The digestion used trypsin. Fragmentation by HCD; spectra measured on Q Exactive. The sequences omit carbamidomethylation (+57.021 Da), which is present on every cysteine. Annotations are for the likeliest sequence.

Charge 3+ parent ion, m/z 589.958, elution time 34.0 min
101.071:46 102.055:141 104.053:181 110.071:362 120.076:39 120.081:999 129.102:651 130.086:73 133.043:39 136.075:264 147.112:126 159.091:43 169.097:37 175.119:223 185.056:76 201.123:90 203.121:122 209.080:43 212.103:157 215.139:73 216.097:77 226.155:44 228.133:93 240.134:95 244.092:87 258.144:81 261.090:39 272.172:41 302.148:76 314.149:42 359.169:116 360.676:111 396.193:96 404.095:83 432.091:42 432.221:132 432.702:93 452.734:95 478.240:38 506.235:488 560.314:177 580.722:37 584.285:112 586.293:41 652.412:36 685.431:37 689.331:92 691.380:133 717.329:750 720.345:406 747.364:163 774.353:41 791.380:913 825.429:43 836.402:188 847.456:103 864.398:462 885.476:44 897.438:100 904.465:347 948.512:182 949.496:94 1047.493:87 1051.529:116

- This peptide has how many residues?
  14 residues.

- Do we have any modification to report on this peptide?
  None to report.

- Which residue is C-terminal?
  Arginine [R].

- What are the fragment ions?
  imm(Q) 101.07; imm(E) 102.06; imm(F) 120.08; imm(C(cam)) 133.04; y1+ 175.12; PN internal 212.10; b5++ 302.15; b3+ 359.17; y5++ 360.68; y6++ 396.19; y3+ 432.22; b7++ 432.70; y7++ 452.73; a4+ 478.24; b4+ 506.24; y4+ 560.31; p-NH3+++ 584.29; a6+ 689.33; b6+ 717.33; y5+ 720.35; y6-NH3+ 774.35; y6+ 791.38; a7+ 836.40; b7+ 864.40; y7+ 904.47; y8+ 1051.53

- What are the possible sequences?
  #1 RDSFPNFLACKQER [confident]

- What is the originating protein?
  NADH dehydrogenase [ubiquinone] 1 beta subcomplex subunit 7 (NDUFB7, P17568), residues 71 to 84.

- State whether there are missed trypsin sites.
  The count is 2, after R1 and K11.